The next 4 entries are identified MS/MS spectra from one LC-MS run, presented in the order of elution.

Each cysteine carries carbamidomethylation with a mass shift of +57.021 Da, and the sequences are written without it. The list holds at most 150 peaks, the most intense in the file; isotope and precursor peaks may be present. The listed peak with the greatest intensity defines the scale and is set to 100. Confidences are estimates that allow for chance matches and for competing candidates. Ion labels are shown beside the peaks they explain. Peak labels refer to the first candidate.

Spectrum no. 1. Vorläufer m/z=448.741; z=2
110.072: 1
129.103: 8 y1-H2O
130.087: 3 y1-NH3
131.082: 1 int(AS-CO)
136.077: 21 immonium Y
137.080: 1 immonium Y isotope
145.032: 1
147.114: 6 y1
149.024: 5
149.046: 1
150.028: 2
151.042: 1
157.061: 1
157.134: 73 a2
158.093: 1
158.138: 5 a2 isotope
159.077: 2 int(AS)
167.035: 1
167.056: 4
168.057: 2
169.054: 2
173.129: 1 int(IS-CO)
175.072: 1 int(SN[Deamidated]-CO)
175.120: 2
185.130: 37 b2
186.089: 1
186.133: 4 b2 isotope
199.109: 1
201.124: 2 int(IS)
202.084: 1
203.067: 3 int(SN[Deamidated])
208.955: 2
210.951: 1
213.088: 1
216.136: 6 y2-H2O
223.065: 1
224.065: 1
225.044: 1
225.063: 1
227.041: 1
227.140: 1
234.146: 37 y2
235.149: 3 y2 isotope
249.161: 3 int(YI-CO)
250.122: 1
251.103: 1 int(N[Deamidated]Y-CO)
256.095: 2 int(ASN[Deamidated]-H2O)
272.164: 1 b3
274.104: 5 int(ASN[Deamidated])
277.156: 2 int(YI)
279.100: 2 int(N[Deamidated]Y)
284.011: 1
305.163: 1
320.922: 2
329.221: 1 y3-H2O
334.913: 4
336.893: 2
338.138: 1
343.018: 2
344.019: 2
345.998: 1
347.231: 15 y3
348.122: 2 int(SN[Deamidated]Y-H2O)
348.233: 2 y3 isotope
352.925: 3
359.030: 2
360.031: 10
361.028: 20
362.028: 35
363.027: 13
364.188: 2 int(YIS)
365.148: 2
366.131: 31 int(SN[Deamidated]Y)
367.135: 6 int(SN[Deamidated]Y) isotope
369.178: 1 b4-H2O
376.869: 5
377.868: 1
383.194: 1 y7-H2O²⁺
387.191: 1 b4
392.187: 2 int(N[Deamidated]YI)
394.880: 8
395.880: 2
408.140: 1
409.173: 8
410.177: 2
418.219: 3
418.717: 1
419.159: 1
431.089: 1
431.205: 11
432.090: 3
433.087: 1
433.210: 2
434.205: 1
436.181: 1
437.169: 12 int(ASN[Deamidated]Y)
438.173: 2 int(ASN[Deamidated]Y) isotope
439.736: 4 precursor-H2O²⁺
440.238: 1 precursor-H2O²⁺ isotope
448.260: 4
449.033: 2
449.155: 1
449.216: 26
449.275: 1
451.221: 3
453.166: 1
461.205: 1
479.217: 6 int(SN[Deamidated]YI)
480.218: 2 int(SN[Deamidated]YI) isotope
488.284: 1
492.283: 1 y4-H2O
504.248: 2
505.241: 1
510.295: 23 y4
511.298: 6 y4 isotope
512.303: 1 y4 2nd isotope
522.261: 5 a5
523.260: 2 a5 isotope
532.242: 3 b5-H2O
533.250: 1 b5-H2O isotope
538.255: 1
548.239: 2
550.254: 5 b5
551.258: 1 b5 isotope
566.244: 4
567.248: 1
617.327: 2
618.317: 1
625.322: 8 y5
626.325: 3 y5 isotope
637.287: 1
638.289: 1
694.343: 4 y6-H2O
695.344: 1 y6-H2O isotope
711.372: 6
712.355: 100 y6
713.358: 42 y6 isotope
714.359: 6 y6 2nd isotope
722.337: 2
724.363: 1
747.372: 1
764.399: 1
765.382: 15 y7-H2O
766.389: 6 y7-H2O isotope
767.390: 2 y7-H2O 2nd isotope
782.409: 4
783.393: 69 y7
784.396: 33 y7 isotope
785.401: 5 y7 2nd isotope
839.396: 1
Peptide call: LASN[Deamidated]YISK [99%]

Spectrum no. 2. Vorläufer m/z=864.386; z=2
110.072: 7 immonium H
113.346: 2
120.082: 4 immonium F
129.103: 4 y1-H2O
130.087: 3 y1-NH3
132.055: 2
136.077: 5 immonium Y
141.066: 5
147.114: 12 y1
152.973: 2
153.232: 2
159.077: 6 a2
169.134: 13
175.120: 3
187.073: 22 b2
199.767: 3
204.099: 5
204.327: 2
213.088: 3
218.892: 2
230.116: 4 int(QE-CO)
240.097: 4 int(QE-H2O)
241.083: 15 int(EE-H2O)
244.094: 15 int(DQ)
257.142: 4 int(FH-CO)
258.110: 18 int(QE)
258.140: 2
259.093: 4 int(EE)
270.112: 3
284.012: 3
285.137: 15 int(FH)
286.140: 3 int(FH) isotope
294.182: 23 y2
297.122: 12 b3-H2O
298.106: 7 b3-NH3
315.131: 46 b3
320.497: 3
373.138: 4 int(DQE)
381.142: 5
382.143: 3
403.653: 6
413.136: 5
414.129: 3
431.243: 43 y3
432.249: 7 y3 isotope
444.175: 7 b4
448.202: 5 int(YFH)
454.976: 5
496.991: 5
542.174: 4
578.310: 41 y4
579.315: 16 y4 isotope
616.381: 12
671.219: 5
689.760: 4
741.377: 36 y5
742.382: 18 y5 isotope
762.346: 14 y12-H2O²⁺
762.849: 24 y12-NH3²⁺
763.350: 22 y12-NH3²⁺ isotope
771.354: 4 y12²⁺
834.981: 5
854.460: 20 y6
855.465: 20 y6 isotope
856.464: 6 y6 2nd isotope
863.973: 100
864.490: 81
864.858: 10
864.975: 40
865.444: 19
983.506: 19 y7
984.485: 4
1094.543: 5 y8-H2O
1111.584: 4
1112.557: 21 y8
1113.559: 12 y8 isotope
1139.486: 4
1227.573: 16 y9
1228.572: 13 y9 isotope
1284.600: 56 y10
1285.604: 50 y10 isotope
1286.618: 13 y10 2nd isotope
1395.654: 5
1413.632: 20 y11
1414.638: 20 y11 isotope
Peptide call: ADQEGDEELYFHFK [99%]

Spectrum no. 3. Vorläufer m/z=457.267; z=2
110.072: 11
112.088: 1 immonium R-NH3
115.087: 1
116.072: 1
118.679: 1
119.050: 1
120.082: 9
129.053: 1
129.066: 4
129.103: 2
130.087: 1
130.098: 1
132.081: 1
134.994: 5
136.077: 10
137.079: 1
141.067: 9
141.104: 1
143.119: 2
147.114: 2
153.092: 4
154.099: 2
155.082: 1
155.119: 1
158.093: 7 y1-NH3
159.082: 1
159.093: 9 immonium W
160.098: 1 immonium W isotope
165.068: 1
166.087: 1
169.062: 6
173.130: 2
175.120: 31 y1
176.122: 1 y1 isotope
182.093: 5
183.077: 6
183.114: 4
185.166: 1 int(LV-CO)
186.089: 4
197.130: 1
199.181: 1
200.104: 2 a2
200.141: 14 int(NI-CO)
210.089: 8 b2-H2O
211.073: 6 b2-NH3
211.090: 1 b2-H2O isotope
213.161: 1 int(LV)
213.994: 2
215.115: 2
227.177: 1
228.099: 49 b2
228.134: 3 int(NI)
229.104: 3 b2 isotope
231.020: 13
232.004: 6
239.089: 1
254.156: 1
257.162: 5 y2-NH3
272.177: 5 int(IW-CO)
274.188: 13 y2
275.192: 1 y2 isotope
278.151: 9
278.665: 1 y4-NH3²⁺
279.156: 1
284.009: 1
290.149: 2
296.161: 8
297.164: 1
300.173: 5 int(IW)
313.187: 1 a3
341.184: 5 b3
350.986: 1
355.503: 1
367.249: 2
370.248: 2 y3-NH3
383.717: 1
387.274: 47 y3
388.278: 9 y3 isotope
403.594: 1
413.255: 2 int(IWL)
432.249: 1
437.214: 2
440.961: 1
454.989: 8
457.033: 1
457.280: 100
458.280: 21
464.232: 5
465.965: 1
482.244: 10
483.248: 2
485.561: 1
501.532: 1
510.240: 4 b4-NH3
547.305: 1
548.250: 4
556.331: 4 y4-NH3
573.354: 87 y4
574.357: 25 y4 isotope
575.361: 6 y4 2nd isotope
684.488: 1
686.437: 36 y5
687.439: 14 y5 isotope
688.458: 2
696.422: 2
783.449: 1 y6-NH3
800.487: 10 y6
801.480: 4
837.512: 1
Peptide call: [Acetyl]-ANIWLVR [99%]

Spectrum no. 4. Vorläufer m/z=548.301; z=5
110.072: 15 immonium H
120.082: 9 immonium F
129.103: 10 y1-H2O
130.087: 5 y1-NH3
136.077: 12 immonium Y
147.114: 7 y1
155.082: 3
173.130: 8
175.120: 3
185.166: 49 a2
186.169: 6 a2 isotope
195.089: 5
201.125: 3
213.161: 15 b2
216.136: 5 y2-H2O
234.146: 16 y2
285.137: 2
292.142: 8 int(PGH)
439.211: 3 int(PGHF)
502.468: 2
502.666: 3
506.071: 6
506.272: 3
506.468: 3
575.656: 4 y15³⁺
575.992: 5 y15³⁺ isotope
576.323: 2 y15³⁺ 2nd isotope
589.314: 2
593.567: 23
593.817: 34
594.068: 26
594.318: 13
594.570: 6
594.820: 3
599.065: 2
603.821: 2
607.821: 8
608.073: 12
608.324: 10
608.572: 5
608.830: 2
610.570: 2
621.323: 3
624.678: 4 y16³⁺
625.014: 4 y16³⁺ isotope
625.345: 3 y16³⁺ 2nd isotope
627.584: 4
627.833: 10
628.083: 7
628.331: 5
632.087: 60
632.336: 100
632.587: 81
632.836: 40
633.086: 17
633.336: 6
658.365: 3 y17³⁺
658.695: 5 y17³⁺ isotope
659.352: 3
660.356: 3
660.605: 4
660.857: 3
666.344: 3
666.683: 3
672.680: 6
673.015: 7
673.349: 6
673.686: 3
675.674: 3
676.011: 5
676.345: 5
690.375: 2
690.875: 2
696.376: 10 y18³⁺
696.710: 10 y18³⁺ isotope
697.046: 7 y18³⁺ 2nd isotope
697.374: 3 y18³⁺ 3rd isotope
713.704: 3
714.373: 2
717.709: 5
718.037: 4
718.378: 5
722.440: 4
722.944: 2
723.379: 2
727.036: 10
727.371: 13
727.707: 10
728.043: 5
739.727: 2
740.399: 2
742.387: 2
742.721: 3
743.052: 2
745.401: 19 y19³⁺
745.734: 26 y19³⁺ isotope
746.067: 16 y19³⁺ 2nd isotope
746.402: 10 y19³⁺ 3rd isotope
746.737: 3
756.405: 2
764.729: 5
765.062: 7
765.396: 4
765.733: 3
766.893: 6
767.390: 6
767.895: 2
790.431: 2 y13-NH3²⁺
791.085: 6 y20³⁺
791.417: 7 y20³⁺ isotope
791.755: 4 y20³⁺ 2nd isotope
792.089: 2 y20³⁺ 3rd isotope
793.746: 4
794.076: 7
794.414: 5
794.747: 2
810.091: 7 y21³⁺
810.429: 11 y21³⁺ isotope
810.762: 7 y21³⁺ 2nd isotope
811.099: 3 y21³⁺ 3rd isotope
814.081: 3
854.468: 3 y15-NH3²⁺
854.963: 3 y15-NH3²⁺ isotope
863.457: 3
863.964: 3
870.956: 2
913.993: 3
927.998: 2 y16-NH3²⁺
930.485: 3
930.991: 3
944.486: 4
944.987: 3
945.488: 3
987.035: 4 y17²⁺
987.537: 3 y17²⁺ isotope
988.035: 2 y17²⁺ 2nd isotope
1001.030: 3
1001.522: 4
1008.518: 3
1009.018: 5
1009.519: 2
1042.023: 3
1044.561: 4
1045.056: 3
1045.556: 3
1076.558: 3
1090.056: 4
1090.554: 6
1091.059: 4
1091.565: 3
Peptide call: VLPGHFNTFGAERLFRLASNYISK [90%]

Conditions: Organism(s): Homo sapiens. Peptides were produced with trypsin as the protease. The data were collected using HCD fragmentation.